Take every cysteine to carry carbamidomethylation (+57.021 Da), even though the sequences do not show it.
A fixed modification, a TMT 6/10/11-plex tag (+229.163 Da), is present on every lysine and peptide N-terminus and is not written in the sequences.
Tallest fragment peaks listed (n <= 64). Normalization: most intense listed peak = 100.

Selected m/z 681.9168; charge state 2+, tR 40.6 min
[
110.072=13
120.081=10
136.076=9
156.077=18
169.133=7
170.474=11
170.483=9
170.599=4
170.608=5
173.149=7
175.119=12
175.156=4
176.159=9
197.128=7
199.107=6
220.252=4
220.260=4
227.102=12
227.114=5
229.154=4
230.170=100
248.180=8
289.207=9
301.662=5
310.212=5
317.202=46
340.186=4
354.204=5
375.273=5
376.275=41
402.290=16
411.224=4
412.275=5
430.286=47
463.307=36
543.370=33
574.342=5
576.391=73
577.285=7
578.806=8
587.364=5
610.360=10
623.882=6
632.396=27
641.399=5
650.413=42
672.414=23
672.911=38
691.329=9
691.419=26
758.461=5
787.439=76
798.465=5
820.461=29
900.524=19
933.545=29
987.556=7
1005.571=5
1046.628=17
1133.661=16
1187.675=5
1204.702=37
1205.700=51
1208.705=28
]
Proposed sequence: SILEDISK (0.99)
Elemental formula: C55[13C]8H109N11[15N]2O19
Precursor error: +1.4 ppm
Peak assignments: 230.170 = intact tag, 289.207 = a(1), 317.202 = b(1), 376.275 = y(1), 402.290 = a(2), 412.275 = b(2)-H2O, 430.286 = b(2), 463.307 = y(2), 543.370 = b(3), 576.391 = y(3), 672.414 = b(4), 672.911 = parent-H2O(2+), 691.419 = y(4), 787.439 = b(5), 820.461 = y(5), 900.524 = b(6), 933.545 = y(6), 987.556 = b(7), 1046.628 = y(7)

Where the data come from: Source organism: Oceanidesulfovibrio marinus. Recorded for this sample: run type: fraction series; strain: CS1; material: cells. Proteolysis: trypsin. How were the spectra acquired? On Q Exactive Plus, using HCD.